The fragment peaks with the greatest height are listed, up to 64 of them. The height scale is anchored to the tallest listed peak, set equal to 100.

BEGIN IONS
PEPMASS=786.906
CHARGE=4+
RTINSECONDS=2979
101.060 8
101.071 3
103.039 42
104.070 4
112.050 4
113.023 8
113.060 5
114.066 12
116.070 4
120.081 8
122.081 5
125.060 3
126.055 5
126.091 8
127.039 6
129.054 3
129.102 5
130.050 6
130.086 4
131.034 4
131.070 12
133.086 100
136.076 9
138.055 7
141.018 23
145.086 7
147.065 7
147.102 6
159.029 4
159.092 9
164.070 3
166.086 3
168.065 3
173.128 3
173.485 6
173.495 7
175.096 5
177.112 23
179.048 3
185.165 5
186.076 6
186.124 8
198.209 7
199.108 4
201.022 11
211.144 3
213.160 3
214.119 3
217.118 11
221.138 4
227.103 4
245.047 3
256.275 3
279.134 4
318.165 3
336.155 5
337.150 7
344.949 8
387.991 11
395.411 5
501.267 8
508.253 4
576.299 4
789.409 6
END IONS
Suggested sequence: IVQPNRDNPEINEPILVESWQATPEQK, possible
Measured neutral mass: 3143.595 Da
Annotation: 101.071 is imm Q; 129.102 is y1-H2O+; 130.086 is y1-NH3+; 159.092 is imm W; 185.165 is a2+; 213.160 is b2+; 501.267 is y4+

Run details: Conditions of this sample: organism: Homo sapiens; material: urine; clinical group: healthy; extract: strong anion exchange enriched chondroitin sulfate glycopeptides. The protease here was trypsin. Mass spectrometer Orbitrap Fusion, fragmentation HCD.